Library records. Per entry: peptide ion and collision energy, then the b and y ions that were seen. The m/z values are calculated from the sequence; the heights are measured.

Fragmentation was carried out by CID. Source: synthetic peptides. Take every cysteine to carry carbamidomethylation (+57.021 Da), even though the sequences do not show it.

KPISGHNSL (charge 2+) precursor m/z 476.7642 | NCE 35
226.15 6 b2
310.68 3 b6(2+)
339.24 6 b3
364.19 6 y7(2+)
367.70 19 b7(2+)
411.22 100 b8(2+)
412.72 19 y8(2+)
426.27 3 b4
470.24 3 y4
614.29 10 y6
620.35 13 b6
727.37 3 y7
824.43 19 y8

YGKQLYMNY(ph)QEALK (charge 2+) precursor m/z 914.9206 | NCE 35
260.20 1 y2
331.23 10 y3
349.19 9 b3
442.72 1 b7(2+)
460.28 12 y4
477.25 30 b4
588.34 6 y5
590.33 37 b5
620.26 1 y9(2+)
676.80 1 y10(2+)
685.29 2 b10(2+)
740.83 2 y11(2+)
749.81 2 b11(2+)
753.39 42 b6
785.33 13 b12(2+)
804.88 64 y12(2+)
831.36 18 y6
833.39 20 y13(2+)
841.87 7 b13(2+)
884.43 24 b7
945.41 39 y7
998.48 9 b8
1076.45 91 y8
1239.51 100 y9
1241.51 7 b9
1352.60 53 y10
1369.56 5 b10
1480.65 2 y11
1498.61 9 b11
1569.64 12 b12
1665.77 2 y13
1682.73 8 b13

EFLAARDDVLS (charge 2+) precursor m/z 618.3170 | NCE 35
219.13 10 y2
277.12 4 b2
344.69 1 b6(2+)
390.20 4 b3
433.23 1 y4
459.72 2 b8(2+)
461.24 3 b4
480.26 2 y9(2+)
509.25 44 b9(2+)
532.28 4 b5
548.26 3 y5
553.80 3 y10(2+)
565.80 100 b10(2+)
688.38 4 b6
704.36 7 y6
775.39 12 y7
803.40 2 b7
846.43 12 y8
918.43 5 b8
959.52 8 y9
1017.50 59 b9
1130.58 4 b10

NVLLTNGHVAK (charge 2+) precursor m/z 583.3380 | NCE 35
214.12 25 b2
218.15 9 y2
313.17 9 y6(2+)
317.22 7 y3
327.20 56 b3
363.70 2 y7(2+)
420.24 9 y8(2+)
425.23 5 b8(2+)
440.29 25 b4
454.28 16 y4
474.77 7 b9(2+)
476.78 69 y9(2+)
510.29 20 b10(2+)
511.30 25 y5
526.32 18 y10(2+)
541.33 18 b5
625.34 25 y6
655.38 4 b6
712.40 7 b7
726.39 98 y7
839.47 85 y8
849.46 9 b8
948.53 20 b9
952.56 100 y9
1019.56 18 b10

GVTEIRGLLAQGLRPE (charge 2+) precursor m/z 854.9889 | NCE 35
245.11 2 y2
401.21 5 y3
442.25 1 y8(2+)
500.27 3 b5
505.80 3 b10(2+)
514.30 1 y4
571.32 11 y5
598.34 4 b12(2+)
605.36 2 y11(2+)
656.37 16 b6
661.90 93 y12(2+)
699.38 12 y6
713.39 3 b7
726.42 6 y13(2+)
732.94 100 b14(2+)
770.42 22 y7
781.46 12 b15(2+)
826.48 8 b8
883.50 18 y8
939.56 13 b9
996.58 7 y9
1010.60 9 b10
1053.61 38 y10
1138.66 13 b11
1195.68 4 b12
1209.71 1 y11
1308.76 10 b13
1464.86 1 b14

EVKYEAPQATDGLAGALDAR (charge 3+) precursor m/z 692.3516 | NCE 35
246.16 9 y2
357.21 2 b3
361.18 12 y3
473.24 1 b8(2+)
474.27 18 y4
508.76 3 b9(2+)
520.28 2 b4
530.28 2 y11(2+)
545.30 15 y5
559.28 2 b10(2+)
565.79 2 y12(2+)
602.33 100 y6
616.79 8 b11(2+)
629.82 3 y13(2+)
645.30 4 b12(2+)
649.32 5 b5
673.36 50 y7
678.35 14 y14(2+)
701.85 2 b13(2+)
713.87 4 y15(2+)
720.36 13 b6
737.36 59 b14(2+)
765.88 14 b15(2+)
786.45 5 y8
801.39 18 b16(2+)
843.47 11 y9
857.94 22 b17(2+)
859.92 2 y17(2+)
915.45 13 b18(2+)
923.97 3 y18(2+)
945.47 3 b8
950.97 3 b19(2+)
958.50 7 y10
1016.50 2 b9
1059.54 3 y11
1117.55 1 b10

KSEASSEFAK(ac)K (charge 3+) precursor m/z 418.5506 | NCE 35
147.11 5 y1
173.09 3 b3(2+)
194.63 1 y3(2+)
252.13 2 b5(2+)
268.17 62 y4(2+)
295.64 2 b6(2+)
317.22 13 y2
332.69 10 y5(2+)
345.18 3 b3
360.16 43 b7(2+)
376.20 19 y6(2+)
388.26 57 y3
433.70 21 b8(2+)
455.24 3 y8(2+)
469.22 7 b9(2+)
503.25 26 b5
519.76 6 y9(2+)
535.32 100 y4
554.27 15 b10(2+)
563.27 2 y10(2+)
590.28 15 b6
664.37 9 y5
719.32 39 b7
751.40 1 y6
866.39 1 b8

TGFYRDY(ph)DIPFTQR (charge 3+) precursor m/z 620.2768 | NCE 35
303.18 2 y2
306.14 1 b3
324.68 71 y5(2+)
381.22 4 y6(2+)
404.23 12 y3
492.19 4 b7(2+)
549.70 19 b8(2+)
551.29 19 y4
560.25 2 y8(2+)
606.24 70 b9(2+)
648.35 100 y5
654.77 4 b10(2+)
695.81 2 y10(2+)
728.30 4 b11(2+)
740.34 1 b6
761.43 2 y6
777.34 7 y11(2+)
778.83 3 b12(2+)
842.86 2 b13(2+)
850.88 4 y12(2+)
876.46 2 y7
983.37 1 b7
1098.39 13 b8
1211.48 34 b9

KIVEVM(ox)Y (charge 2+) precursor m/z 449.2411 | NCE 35
182.08 46 y1
242.19 3 b2
329.12 41 y2
341.25 23 b3
358.70 42 b6(2+)
428.18 23 y3
470.30 20 b4
557.23 19 y4
569.37 52 b5
656.30 8 y5
716.40 100 b6

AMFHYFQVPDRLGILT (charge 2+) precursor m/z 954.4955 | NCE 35
487.21 9 b4
650.28 21 b5
672.44 16 y6
696.83 5 b11(2+)
753.37 8 b12(2+)
779.92 16 y13(2+)
781.88 28 b13(2+)
787.47 2 y7
797.34 14 b6
838.42 72 b14(2+)
853.46 4 y14(2+)
884.52 100 y8
894.97 80 b15(2+)
925.40 23 b7
983.59 25 y9
1024.47 61 b8
1111.65 15 y10
1236.55 7 b10
1258.72 44 y11
1392.65 2 b11
1421.78 23 y12
1505.74 1 b12
1558.84 2 y13

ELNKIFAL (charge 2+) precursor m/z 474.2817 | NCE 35
203.14 100 y2
243.13 18 b2
350.21 76 y3
353.22 6 y6(2+)
357.18 2 b3
408.73 28 b7(2+)
463.29 62 y4
485.27 6 b4
591.39 16 y5
598.36 16 b5
705.43 36 y6
745.42 30 b6
816.46 50 b7

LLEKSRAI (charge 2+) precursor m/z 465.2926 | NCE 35
203.14 2 y2
227.18 17 b2
242.66 4 b4(2+)
286.18 2 b5(2+)
287.69 3 y5(2+)
352.21 18 y6(2+)
356.22 8 b3
359.24 5 y3
364.23 6 b6(2+)
399.75 25 b7(2+)
408.75 100 y7(2+)
446.27 41 y4
484.31 10 b4
571.34 5 b5
574.37 27 y5
703.41 59 y6
727.45 2 b6
798.48 4 b7
816.49 4 y7

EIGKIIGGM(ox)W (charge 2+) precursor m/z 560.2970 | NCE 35
205.10 38 y1
243.13 6 b2
352.13 10 y2
356.22 8 b7(2+)
409.15 13 y3
410.72 6 y7(2+)
428.25 3 b4
439.23 8 y8(2+)
458.25 9 b9(2+)
466.18 100 y4
495.78 6 y9(2+)
541.33 6 b5
579.26 20 y5
654.42 20 b6
692.34 10 y6
711.44 6 b7
768.46 2 b8
820.44 2 y7
877.46 20 y8
915.50 28 b9

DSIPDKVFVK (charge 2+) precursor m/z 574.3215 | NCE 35
203.07 2 b2
246.18 3 y2
316.15 2 b3
393.25 4 y3
416.75 44 y7(2+)
473.29 12 y8(2+)
492.32 2 y4
516.81 18 y9(2+)
620.41 7 y5
735.44 3 y6
755.39 3 b7
832.49 100 y7
902.46 5 b8
945.58 2 y8
1001.53 6 b9